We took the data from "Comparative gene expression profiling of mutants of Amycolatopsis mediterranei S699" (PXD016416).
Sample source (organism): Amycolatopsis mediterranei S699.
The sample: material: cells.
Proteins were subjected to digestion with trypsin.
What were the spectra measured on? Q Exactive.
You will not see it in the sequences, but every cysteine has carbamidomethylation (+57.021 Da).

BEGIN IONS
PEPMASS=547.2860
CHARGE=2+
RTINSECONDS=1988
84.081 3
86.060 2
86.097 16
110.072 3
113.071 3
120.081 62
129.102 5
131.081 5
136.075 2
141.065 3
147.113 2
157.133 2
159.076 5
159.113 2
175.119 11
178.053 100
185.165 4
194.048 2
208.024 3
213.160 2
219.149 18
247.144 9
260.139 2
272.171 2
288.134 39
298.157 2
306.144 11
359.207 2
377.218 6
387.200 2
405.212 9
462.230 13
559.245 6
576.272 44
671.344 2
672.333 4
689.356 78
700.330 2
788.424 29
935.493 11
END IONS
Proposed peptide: GTFVINGTER
ID confidence: 0.99
Mods: none | Theoretical neutral mass: 1092.5564 Da | Error: +1.0 ppm | Explained intensity: 73% | Cleavages seen: 7 of 9 | From protein: DNA-directed RNA polymerase subunit beta (rpoB, Q9L637) | Location: 157-166 | Protein's organism: Amycolatopsis mediterranei | Observed mass: 1092.557 Da
Interpreted peaks: 175.119 [y1 +R] | 462.230 [y4 +GTE] | 576.272 [y5 +N] | 788.424 [y7 +VI] | 935.493 [y8 +F] | 159.076 [b2 +GT] | 306.144 [b3 +F] | 405.212 [b4 +V] | 689.356 [b7 +ING] | 559.245 [y5-NH3] | 141.065 [b2-H2O] | 288.134 [b3-H2O] | 387.200 [b4-H2O] | 671.344 [b7-H2O] | 672.333 [b7-NH3] | 131.081 [a2] | 377.218 [a4] | 185.165 [VI-CO internal] | 213.160 [VI internal] | 219.149 [FV-CO internal] | 247.144 [FV internal] | 86.097 [L/I immonium] | 120.081 [F immonium]